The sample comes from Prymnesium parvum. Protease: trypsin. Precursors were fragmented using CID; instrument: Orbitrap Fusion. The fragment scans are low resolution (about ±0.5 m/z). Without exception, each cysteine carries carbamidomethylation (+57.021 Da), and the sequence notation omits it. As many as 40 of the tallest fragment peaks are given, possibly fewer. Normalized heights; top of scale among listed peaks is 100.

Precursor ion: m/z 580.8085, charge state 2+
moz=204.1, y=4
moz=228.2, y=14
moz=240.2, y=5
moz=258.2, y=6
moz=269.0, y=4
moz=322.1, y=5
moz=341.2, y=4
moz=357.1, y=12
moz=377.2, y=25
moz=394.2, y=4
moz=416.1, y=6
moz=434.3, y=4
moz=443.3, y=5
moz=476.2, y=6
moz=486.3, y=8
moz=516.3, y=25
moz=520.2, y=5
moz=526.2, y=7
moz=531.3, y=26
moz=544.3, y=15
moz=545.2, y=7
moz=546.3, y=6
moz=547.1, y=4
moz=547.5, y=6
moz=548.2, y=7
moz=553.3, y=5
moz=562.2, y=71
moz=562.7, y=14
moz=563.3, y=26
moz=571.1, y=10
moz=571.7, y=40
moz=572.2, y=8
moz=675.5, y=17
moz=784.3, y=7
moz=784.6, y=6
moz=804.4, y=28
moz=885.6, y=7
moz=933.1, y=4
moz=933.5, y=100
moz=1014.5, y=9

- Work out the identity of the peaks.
  377.2 y_3 +TEK; 476.2 y_4 +V; 547.5 y_5 +A; 675.5 y_6 +Q; 804.4 y_7 +E; 933.5 y_8 +E; 531.3 y_9^2+ +K; 228.2 b_2 +VK; 357.1 b_3 +E; 486.3 b_4 +E; 784.3 b_7 +QAV; 885.6 b_8 +T; 1014.5 b_9 +E; 258.2 y_2-H2O; 571.7 precursor-H2O^2+

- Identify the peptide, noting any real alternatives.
  VKEEQAVTEK - 0.99